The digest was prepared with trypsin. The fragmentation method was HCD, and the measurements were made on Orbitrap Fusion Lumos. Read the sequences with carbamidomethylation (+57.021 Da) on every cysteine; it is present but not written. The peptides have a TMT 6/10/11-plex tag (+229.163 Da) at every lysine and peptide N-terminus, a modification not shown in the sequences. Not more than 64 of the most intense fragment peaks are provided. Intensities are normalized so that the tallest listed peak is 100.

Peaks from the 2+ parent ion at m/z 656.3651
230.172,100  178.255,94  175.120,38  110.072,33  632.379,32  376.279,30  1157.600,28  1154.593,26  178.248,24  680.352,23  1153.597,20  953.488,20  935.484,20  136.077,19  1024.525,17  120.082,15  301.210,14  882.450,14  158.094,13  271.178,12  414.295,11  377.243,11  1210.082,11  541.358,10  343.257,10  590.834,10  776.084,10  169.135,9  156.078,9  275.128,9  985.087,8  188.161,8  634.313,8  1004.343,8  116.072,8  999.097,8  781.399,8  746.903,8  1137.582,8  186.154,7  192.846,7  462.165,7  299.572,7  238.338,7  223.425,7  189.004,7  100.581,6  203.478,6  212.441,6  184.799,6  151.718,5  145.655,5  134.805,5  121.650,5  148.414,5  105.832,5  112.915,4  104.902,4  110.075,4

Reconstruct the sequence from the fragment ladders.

Precursor record: m/z 656.3651 | charge 2+ | neutral mass 1310.716 Da.

y ladder, starting at 19.018 for water plus a proton, read from the C-terminus:
y1 175.120: +156.102 = R
y? 632.379: +457.259 = unidentified residues
y? 935.484: +303.105 = unidentified residues
The gap from the last y ion to the whole peptide (MH+) is 376.24, which corresponds to F with the terminal +229.16

We read the b series from the N-terminus, starting from a proton (1.007):
b1 377.243: +376.236 = F with the terminal +229.16
b? 680.352: +303.109 = unidentified residues
b? 781.399: +101.047 = T
b? 882.450: +101.051 = T
b? 953.488: +71.038 = A
b? 1024.525: +71.037 = A
What is left from the last b ion to MH+ less water: 269.19 = a gap, perhaps L/I + R

Joining the ladders at b 1024.525 and y 175.120: 113.09 = L/I

Combined: F<gap 303.109>TTAALR. These steps give only the mass of each gap. I and L are not distinguished.

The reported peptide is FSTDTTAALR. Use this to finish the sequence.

STD accounts for the 303.109 gap (calc. 303.107).
Total: 1310.703 Da calculated, 1310.716 Da from the precursor.

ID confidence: high, 99%
Matched peaks: intact tag at 230.172, y1 at 175.120, y6 at 632.379, b4 at 680.352, b7 at 953.488, y9 at 935.484, b8 at 1024.525, imm F at 120.082, b6 at 882.450, y1-17 at 158.094, y2-17 at 271.178, b1 at 377.243, b5 at 781.399